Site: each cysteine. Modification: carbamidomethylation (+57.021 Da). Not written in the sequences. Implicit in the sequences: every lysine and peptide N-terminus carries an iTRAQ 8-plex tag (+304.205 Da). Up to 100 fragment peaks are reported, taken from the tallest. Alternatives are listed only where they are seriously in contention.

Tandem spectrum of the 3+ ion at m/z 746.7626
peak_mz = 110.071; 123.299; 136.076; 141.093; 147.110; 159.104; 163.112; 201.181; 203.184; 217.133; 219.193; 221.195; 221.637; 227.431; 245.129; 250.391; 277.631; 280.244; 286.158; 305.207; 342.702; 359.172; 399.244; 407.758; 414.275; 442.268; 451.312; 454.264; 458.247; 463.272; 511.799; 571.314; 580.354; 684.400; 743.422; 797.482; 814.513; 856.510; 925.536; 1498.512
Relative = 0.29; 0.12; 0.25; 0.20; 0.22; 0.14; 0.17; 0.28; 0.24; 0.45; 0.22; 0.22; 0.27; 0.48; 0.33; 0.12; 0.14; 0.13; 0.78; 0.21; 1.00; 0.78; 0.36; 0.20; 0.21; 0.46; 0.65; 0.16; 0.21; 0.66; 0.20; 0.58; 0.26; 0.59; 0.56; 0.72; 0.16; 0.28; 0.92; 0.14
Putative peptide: HELLQPFNVLYEK, firm
Chemical formula: C91[13C]14H164N24[15N]2O27 | Theoretical neutral mass: 2237.2670 Da | Explained intensity: 75% | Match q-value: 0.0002 | Species: Capra hircus | Measured neutral mass: 2237.266 Da | Residues the ladder does not order: F7-V9
Peak assignments: 342.702 b3^2, 925.536 b5, 359.172 int(PFN), 286.158 b2^2, 797.482 b4, 463.272 b5^2, 451.312 y1, 684.400 b3, 571.314 b2, 743.422 y3, 442.268 b1, 217.133 int(PF-CO), 399.244 b4^2, 245.129 int(PF), 110.071 immonium H, 856.510 y4, 221.637 b1^2, 580.354 y2, 136.076 immonium Y, 414.275 a1, 511.799 b6^2, 454.264 b5-H2O^2

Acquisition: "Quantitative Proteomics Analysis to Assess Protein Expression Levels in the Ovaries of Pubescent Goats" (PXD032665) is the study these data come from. Sample origin: Capra hircus. Sample conditions: strain: Anhui white goat; material: ovary; itraq mix: prepubertal and pubertal ovaries. Digestion enzyme: trypsin. For these measurements the instrument was Q Exactive HF.